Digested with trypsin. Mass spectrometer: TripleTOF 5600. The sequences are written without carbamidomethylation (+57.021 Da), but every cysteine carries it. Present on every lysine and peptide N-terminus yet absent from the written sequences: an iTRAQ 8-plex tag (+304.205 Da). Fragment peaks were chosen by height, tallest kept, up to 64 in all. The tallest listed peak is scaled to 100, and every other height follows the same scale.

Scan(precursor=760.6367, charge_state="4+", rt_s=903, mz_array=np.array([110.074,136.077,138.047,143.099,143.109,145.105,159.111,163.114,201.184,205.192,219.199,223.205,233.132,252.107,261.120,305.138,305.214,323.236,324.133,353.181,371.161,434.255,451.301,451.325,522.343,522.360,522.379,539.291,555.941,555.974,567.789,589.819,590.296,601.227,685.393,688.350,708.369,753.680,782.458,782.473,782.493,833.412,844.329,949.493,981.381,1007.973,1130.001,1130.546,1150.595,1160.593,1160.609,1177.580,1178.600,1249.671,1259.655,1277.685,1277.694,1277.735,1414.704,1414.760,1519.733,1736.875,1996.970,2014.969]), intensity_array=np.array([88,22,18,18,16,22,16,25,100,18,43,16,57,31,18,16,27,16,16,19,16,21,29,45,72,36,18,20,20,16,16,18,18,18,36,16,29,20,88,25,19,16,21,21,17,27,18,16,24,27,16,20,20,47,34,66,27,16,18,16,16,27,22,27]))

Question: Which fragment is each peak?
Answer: {"451.325": "y1 +K", "522.360": "y2 +A", "782.473": "y4 +PY", "434.255": "b1 +E", "949.493": "b5", "539.291": "b6^2 +Q", "1178.600": "b7 +T", "589.819": "b7^2", "1277.685": "b8 +V", "1414.760": "b9 +H", "833.412": "b11^2 +HN", "1736.875": "b12 +A", "2014.969": "b14 +YD", "1007.973": "b14^2", "688.350": "b3-NH3", "1160.609": "b7-H2O", "1259.655": "b8-H2O", "1996.970": "b14-H2O", "110.074": "immonium H", "136.077": "immonium Y", "305.214": "intact tag"}

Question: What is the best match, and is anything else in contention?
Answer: ERDIMQTVHHNAYDQDPYAK
Conf.: 99%

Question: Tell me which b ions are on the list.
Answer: b1, b5, b6, b7, b8, b9, b11, b12 and b14.